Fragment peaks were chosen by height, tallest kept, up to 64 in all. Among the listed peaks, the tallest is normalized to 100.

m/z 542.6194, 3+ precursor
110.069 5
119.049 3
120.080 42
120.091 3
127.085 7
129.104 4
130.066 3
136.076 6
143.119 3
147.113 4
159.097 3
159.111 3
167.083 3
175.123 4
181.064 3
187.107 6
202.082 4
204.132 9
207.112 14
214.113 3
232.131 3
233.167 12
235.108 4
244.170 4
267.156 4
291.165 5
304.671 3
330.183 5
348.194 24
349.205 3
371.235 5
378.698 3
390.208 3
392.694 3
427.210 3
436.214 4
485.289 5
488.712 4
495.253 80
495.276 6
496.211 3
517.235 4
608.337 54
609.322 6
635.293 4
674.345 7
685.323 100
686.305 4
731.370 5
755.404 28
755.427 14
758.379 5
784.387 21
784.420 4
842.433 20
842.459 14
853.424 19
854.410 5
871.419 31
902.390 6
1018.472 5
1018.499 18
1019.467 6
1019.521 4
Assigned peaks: 685.32 = b6; 495.25 = y5; 608.34 = y6; 120.08 = imm. F; 871.42 = b8; 755.40 = y7; 784.39 = b7; 842.43 = y8; 853.42 = b8-H2O; 1018.50 = b9; 207.11 = internal SF-CO; 204.13 = y2; 136.08 = b2²⁺; 187.11 = y2-NH3; 291.17 = y3; 854.41 = b8-NH3; 147.11 = y1; 202.08 = internal GSG; 235.11 = internal SF; 436.21 = b8²⁺; 304.67 = y6²⁺; 392.69 = b7²⁺; 427.21 = b8-H2O²⁺
Suggested sequence: NRLEGDVSFLFGSGK
Est. probability: 99%
Formula: C72H112N20O23; Error: +9.5 ppm; Explained intensity: 68%; Cleavages seen: 9 of 14; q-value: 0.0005; Measured neutral mass: 1624.836 Da; Residues the ladder does not order: N1-R2, L3-D6, F11-G12

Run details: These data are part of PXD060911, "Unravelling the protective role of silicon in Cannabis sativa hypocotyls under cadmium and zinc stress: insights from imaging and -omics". This sample is of Cannabis sativa origin. Conditions of this sample: material: hypocotyl; treatment: cadmium + silicon. The protein sample was treated with trypsin for digestion. Spectra from TripleTOF 6600, fragmentation method CID.